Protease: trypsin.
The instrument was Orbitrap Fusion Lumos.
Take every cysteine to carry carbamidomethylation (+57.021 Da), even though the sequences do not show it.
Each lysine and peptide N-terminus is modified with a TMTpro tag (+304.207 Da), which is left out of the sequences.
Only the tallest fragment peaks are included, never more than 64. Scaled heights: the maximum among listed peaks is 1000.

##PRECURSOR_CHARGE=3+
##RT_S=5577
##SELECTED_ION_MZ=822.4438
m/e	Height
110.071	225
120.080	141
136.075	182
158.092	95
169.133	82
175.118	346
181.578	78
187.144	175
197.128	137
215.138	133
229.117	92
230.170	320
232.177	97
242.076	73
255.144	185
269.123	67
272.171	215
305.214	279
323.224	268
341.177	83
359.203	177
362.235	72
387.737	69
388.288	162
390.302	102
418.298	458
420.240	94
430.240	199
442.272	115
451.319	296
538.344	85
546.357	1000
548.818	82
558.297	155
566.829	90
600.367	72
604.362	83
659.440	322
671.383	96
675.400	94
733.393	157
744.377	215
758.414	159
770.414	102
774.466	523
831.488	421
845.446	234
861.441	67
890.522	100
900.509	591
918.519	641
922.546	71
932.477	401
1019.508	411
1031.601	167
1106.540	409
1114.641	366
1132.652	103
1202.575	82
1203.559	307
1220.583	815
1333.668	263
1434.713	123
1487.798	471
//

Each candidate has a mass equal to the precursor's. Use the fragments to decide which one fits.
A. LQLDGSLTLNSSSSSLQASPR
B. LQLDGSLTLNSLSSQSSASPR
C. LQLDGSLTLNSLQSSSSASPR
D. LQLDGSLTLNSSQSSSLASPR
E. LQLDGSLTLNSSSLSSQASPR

LQLDGSLTLNSSSSSLQASPR, option A.

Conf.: 99%
Peak labels:
y1+: 175.12
y2+: 272.17
y3+: 359.20
y4+: 430.24
y5+: 558.30
y6+: 671.38
y7+: 758.41
y8+: 845.45
y9+: 932.48
y10+: 1019.51
y11+: 1106.54
y12+: 1220.58
y13+: 1333.67
y14+: 1434.71
b1+: 418.30
b2+: 546.36
b3+: 659.44
b4+: 774.47
b5+: 831.49
b6+: 918.52
b7+: 1031.60
b8+: 1132.65
y1-NH3+: 158.09
y2-NH3+: 255.14
y12-H2O+: 1202.58
y12-NH3+: 1203.56
b6-H2O+: 900.51
b8-H2O+: 1114.64
a1+: 390.30
a6+: 890.52
int LT-CO: 187.14
int LT-H2O: 197.13
int LT: 215.14
int LD: 229.12
intact tag: 305.21